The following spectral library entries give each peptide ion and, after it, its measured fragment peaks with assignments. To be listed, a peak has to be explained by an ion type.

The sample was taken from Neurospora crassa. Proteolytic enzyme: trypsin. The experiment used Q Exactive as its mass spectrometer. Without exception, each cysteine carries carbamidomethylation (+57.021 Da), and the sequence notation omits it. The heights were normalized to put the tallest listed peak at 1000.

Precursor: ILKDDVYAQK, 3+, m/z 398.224
m/z 101.072 intensiteit 78 [imm(Q)]
m/z 129.103 intensiteit 1000 [y1-H2O]
m/z 130.087 intensiteit 216 [y1-NH3]
m/z 136.076 intensiteit 373 [imm(Y)]
m/z 147.113 intensiteit 218 [y1]
m/z 169.134 intensiteit 36 [b3-H2O++]
m/z 199.181 intensiteit 74 [a2]
m/z 257.161 intensiteit 76 [y2-H2O]
m/z 258.144 intensiteit 110 [y2-NH3]
m/z 275.172 intensiteit 70 [y2]
m/z 330.131 intensiteit 55 [DDV internal]
m/z 346.210 intensiteit 114 [y3]
m/z 359.155 intensiteit 56 [KDD internal]
m/z 472.240 intensiteit 45 [LKDD internal]
m/z 509.272 intensiteit 82 [y4]
m/z 585.326 intensiteit 35 [b5]
m/z 838.395 intensiteit 68 [y7]
How sure: 99%